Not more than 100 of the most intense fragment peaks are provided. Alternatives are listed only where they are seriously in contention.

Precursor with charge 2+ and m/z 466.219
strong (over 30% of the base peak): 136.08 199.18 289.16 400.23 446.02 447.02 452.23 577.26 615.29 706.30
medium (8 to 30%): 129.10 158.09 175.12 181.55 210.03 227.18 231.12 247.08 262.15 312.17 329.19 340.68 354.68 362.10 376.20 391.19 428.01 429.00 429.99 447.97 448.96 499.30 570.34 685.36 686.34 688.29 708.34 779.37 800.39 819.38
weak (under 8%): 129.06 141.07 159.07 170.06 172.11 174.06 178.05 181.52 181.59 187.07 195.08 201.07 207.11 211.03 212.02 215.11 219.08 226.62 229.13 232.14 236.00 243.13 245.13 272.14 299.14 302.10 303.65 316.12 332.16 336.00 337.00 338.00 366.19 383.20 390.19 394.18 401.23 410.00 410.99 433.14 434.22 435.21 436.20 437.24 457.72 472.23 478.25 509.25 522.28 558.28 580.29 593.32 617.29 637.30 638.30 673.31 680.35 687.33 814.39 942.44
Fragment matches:
y1: 175.12
y2: 232.14
y3: 329.19
y4: 400.23
y5: 499.30
y6: 570.34
y7: 685.36
y8: 800.39
b2: 247.08
b3: 362.10
b4: 433.14
y1-NH3: 158.09
y2-NH3: 215.11
y3-NH3: 312.17
a2: 219.08
Leading candidate: MDDAVAPGR
Probability correct: 0.99
Other possibilities: none
PTMs: none; Formula: C37H62N12O14S; Bond coverage: 8 of 8; Precursor neutral mass: 930.423 Da; Order taken from the database: none
Probable second peptide in the scan: LLEGEESR (2+, m/z 466.74): b2 227.18, y2 262.15, y3 391.19, y5 577.26, y6 706.30, y7 819.38

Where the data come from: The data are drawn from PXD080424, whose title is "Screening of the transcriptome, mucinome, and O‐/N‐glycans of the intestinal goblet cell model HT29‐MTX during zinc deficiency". Taxonomy: Homo sapiens. Enzyme used for proteolysis: trypsin. Spectra were recorded on Orbitrap Eclipse using HCD fragmentation.